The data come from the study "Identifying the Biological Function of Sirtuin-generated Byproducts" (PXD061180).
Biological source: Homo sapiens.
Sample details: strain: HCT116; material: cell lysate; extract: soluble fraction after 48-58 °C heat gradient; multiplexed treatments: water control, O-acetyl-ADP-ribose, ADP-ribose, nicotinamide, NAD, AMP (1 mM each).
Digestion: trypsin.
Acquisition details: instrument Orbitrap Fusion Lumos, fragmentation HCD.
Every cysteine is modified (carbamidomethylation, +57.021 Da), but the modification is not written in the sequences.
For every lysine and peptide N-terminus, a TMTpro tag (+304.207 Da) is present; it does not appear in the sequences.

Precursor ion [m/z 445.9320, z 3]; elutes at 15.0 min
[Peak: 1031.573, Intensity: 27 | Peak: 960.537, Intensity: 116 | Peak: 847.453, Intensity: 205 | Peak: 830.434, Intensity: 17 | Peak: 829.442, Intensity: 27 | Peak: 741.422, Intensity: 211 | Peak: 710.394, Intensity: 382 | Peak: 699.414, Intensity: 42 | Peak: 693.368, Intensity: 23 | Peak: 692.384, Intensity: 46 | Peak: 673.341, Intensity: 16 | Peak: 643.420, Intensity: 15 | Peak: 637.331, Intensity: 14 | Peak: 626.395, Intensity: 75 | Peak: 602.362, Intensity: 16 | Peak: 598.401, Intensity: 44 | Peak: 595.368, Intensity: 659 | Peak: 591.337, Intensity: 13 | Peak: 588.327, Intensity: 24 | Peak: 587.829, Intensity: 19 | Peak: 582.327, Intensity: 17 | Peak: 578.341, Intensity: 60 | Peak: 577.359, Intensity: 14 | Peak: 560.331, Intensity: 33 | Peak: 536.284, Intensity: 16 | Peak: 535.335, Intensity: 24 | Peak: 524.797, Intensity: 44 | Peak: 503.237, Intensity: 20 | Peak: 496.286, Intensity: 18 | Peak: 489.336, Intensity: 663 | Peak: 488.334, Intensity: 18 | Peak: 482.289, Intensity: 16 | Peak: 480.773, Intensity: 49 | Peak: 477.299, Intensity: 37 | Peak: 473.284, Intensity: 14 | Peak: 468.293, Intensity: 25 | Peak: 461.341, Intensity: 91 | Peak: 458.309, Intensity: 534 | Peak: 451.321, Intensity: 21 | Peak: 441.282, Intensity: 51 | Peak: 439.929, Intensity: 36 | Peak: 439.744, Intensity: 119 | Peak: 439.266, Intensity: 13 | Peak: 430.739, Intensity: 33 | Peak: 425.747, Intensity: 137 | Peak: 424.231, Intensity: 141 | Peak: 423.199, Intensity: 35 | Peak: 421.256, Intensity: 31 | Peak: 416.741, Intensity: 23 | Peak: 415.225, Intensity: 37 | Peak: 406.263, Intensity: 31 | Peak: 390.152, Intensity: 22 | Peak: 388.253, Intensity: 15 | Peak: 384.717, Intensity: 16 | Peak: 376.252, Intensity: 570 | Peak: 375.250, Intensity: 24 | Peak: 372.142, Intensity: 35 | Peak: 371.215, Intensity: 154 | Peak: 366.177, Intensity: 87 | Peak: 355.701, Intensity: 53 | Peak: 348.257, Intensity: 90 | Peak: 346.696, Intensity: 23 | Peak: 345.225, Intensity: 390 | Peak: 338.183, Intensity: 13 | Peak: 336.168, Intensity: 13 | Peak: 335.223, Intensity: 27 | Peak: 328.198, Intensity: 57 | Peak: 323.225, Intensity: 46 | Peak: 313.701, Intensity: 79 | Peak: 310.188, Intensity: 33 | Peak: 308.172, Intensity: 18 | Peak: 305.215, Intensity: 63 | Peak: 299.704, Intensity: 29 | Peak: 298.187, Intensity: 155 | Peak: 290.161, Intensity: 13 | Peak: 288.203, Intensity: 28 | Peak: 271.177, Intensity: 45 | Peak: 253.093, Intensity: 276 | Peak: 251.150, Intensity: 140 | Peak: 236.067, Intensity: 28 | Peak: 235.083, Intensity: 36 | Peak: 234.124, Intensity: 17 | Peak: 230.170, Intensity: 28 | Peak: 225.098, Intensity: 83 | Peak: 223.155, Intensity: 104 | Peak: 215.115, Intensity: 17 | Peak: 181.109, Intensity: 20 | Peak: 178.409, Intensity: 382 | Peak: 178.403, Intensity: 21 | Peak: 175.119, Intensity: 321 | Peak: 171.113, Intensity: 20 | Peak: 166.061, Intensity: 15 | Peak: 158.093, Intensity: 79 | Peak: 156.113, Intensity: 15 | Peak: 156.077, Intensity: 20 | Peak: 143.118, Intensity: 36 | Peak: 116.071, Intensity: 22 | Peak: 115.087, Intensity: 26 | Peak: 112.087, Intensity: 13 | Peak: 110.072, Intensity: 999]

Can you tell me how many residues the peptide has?
The peptide has 9 residues.

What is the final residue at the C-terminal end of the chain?
The residue is arginine (R).

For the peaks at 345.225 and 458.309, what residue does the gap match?
The separation is 113.084, consistent with leucine or isoleucine (L/I) at residue mass 113.084.

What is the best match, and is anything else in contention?
ALHDHLGLR
P(correct): 0.99

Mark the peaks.
immonium H = 110.07 | immonium R-17 = 112.09 | int(LG-28) = 143.12 | y1-17 = 158.09 | int(LG) = 171.11 | y1 = 175.12 | int(LH-28) = 223.16 | int(HD-28) = 225.10 | int(LH) = 251.15 | int(HD) = 253.09 | y2-17 = 271.18 | y2 = 288.20 | y5^2 = 298.19 | tag ion = 305.22 | int(HLG) = 308.17 | b3^2 = 313.70 | y3-17 = 328.20 | y3 = 345.23 | y6-18^2 = 346.70 | a1 = 348.26 | y6^2 = 355.70 | int(LHD) = 366.18 | b4^2 = 371.22 | b1 = 376.25 | int(HDH) = 390.15 | y7-18^2 = 415.23 | int(HLGL) = 421.26 | int(DHLG) = 423.20 | y7^2 = 424.23 | b5-18^2 = 430.74 | b5^2 = 439.74 | precursor-18^3 = 439.93 | y4-17 = 441.28 | y4 = 458.31 | a2 = 461.34 | y8^2 = 480.77 | b2 = 489.34 | b6^2 = 496.29 | int(LHDH) = 503.24 | b7^2 = 524.80 | y5-17 = 578.34 | y5 = 595.37 | a3 = 598.40 | b3 = 626.40 | y6-18 = 692.38 | y6-17 = 693.37 | y6 = 710.39 | b4 = 741.42 | y7-18 = 829.44 | y7-17 = 830.43 | y7 = 847.45 | y8 = 960.54